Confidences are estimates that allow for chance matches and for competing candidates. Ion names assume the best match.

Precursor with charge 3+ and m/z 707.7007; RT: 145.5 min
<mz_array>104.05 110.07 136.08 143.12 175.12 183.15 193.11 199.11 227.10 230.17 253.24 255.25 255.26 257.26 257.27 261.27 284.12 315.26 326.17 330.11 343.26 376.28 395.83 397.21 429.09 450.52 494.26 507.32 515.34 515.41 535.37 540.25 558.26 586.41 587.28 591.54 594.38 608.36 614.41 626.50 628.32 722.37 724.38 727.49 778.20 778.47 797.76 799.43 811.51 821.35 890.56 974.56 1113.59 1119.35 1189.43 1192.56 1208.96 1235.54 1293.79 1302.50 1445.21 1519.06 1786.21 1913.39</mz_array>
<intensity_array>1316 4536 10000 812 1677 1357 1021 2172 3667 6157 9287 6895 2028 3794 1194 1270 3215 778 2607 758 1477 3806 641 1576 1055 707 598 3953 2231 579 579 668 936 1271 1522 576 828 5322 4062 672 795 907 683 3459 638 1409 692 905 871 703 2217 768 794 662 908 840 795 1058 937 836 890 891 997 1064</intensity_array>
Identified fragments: 376.28 [y(1) +K(+229.16)] | 507.32 [y(2) +M] | 608.36 [y(3) +T] | 778.47 [y(5) +GL] | 397.21 [b(4)] | 494.26 [b(5) +P] | 722.37 [b(7) +LD] | 183.15 [a(2)] | 284.12 [internal-PGE] | 326.17 [internal-PLD] | 558.26 [internal-PLDMT] | 104.05 [imm M] | 136.08 [imm Y] | 230.17 [cleaved tag]
Best candidate: LPGEPLDMTPEYGLTMK(+229.16)
Estimated probability: 0.90
Alternatives: nothing close
Mods: a TMT 6/10/11-plex tag on K17
Molecular formula: C92[13C]4H154N19[15N]O29S2
Precursor mass error: +3.1 ppm
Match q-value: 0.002
Protein match: Cytochrome P450 1A (A0A3Q2CQH2)
Residues: 489-505

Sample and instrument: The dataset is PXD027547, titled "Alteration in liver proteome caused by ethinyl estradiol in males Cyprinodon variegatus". Biological source: Cyprinodon variegatus. The sample: run type: fraction series; material: liver; sex: male; TMT mix: 5 ethinyl estradiol 100 ng/L pools and 5 solvent control (DMSO) pools; time: 7 days exposure. Proteins were subjected to digestion with trypsin. MS used: LTQ Orbitrap Elite.